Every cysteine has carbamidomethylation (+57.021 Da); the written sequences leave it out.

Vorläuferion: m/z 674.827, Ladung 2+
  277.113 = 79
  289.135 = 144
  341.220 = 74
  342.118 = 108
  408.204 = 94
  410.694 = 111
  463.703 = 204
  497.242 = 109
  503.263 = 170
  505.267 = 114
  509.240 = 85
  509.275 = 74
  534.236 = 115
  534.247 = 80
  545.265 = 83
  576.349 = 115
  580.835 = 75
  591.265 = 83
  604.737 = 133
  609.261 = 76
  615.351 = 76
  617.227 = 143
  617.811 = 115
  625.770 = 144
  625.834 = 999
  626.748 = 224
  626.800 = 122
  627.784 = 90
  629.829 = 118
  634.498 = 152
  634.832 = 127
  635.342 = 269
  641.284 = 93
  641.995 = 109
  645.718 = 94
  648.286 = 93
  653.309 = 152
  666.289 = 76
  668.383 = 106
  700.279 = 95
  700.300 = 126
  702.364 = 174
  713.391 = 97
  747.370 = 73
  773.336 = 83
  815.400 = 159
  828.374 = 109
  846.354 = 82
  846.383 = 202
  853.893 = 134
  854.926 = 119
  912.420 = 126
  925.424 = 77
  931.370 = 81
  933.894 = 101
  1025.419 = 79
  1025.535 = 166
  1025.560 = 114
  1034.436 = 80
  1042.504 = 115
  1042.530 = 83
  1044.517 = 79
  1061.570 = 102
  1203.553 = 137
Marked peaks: 503.26 = y4 | 815.40 = y8 | 408.20 = y8++ | 1025.54 = y10 +PL | 534.25 = b4 | 591.27 = b5 +G | 648.29 = b6 +G | 846.38 = b8 +PT | 1042.50 = b10 +PV | 828.37 = b8-H2O | 925.42 = b9-H2O | 463.70 = b9-NH3++ | 625.83 = precursor-H3PO4++
First choice: RS[+79.9663]PLGGPTPVCK
Certainty: 99%
Chemical formula: C54H94N17O19PS | Explained intensity: 31% | Bond coverage: 6 of 11 | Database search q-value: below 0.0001 | Source protein: 3',5'-cyclic-AMP phosphodiesterase 4A (PDE4A, P27815) | Location: 208-219

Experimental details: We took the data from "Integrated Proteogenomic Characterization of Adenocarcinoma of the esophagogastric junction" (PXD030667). The sample was prepared from Homo sapiens. Proteogenomic study of adenocarcinoma of the esophagogastric junction (AEG), profiling the proteome and phosphoproteome of tumor tissues and paired normal adjacent tissues from 103 untreated patients. Tumor versus normal differences and proteomic subtypes of tumors were examined. The protease here was trypsin. Note that the instrument was autoflex.